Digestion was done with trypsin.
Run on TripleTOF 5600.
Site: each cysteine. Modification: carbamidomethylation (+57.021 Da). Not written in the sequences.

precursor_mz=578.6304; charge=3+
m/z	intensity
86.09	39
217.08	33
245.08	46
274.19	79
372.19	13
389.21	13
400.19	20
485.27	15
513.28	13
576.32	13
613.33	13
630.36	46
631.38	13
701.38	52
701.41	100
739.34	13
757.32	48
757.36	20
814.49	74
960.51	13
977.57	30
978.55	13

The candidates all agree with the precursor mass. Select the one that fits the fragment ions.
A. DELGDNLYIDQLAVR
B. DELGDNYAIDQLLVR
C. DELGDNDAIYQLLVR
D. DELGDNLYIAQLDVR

DELGDNLYIAQLDVR, option D. In terms of matched b and y ions, the counts are 5 for A, 2 for B, 2 for C and 7 for D.

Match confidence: firm
Fragment ions:
86.09	immonium L/I
245.08	b2+
274.19	y2+
372.19	y3-NH3+
389.21	y3+
485.27	y4-NH3+
613.33	y5-NH3+
630.36	y5+
701.38	y6+
739.34	b7-H2O+
757.32	b7+
814.49	y7+
960.51	y8-NH3+